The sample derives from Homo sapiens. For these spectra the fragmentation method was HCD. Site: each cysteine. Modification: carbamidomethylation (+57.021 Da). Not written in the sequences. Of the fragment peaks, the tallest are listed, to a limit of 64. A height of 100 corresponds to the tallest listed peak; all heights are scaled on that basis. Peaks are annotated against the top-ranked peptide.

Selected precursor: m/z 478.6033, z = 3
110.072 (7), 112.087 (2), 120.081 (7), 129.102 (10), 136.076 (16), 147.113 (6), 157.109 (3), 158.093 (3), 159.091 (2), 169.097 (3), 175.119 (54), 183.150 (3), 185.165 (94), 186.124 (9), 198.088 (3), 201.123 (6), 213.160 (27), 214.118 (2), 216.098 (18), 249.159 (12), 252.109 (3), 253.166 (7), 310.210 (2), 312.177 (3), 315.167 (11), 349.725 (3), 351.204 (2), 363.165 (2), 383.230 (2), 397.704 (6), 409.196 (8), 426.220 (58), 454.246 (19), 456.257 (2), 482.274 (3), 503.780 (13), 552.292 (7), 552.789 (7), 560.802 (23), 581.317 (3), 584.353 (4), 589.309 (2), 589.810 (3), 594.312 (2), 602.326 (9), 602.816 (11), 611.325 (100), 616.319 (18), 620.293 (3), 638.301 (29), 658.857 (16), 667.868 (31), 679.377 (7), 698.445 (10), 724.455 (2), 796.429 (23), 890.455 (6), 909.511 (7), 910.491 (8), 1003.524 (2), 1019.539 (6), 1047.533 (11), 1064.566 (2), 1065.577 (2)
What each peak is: 175.119 y1+ +R; 312.177 y2+ +H; 426.220 y3+ +N; 638.301 y5+ +PD; 397.704 y6++ +R; 454.246 y7++ +L; 503.780 y8++ +V; 560.802 y9++ +N; 611.325 y10++ +T; 667.868 y11++ +L; 213.160 b2+ +VL; 157.109 y1-H2O+; 158.093 y1-NH3+; 409.196 y3-NH3+; 620.293 y5-H2O+; 890.455 y7-NH3+; 552.292 y9-NH3++; 602.326 y10-H2O++; 602.816 y10-NH3++; 658.857 y11-H2O++; 185.165 a2+; 186.124 internal NV-CO; 198.088 internal TN-H2O; 214.118 internal NV; 216.098 internal TN; 252.109 internal NH; 315.167 internal TNV; 482.274 internal LRPD; 110.072 imm H; 112.087 imm R-NH3; 552.789 y9-NH3++ iso1
Peptide matches:
#1 VLTNVLRPDNHR (almost certain, 99%)
Monoisotopic mass: 1432.7899 Da; Cleavages seen: 10 of 11; Organism: Homo sapiens